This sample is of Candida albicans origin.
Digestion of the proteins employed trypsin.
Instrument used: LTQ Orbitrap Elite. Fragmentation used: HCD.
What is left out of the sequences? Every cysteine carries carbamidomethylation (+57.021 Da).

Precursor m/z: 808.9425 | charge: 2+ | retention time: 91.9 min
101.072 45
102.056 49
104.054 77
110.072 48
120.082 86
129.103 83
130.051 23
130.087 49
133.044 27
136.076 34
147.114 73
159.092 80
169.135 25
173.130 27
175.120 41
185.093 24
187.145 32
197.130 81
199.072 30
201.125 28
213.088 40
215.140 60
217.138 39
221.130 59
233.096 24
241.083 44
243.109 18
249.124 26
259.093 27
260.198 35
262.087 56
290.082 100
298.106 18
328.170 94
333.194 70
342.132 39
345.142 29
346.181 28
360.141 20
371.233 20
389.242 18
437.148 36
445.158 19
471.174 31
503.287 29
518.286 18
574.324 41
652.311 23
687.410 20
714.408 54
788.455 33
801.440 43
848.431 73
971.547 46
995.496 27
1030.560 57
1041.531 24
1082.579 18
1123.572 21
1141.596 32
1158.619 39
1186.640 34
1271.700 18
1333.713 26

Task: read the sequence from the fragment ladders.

From precursor m/z 808.9425 and charge 2+, the neutral mass comes to 1615.870 Da.

Stepping through the y ions from the C-terminus, beginning from water plus a proton (19.018):
y1 147.114: +128.096 = K
y2 260.198: +113.084 = L/I
y3 389.242: +129.044 = E
y4 503.287: +114.045 = N
y5 574.324: +71.037 = A
y6 687.410: +113.086 = L/I
y7 788.455: +101.045 = T
y9 1030.560: +242.105 = a gap (could be N + Q, in either order)
y10 1158.619: +128.059 = Q
y11 1271.700: +113.081 = L/I
Gap from the last y ion to MH+: 345.18 = a stretch that the mass alone does not identify

Stepping through the b ions from the N-terminus, beginning from a proton (1.007):
b2 215.140: +214.133 = a gap (could be L/I + T, in either order)
b3 346.181: +131.041 = M

Sequence with mass gaps: <214.133>MLQ<242.105>TLANELK. Any L could be I.

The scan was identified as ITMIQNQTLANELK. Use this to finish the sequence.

214.133 Da is IT, whose residues add up to 214.132.
242.105 Da is NQ, whose residues add up to 242.102.
Total: 1615.860 Da calculated, 1615.870 Da from the precursor.

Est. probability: 0.99
Fragment ions: 328.170 b3-H2O; 129.103 y1-H2O; 197.130 b2-H2O; 104.054 imm(M); 147.114 y1; 215.140 b2; 1030.560 y9; 130.087 y1-NH3; 102.056 imm(E); 101.072 imm(Q); 574.324 y5; 1158.619 y10; 260.198 y2; 788.455 y7; 187.145 a2; 1141.596 y10-NH3; 503.287 y4; 346.181 b3; 371.233 y3-H2O; 687.410 y6; 389.242 y3; 1271.700 y11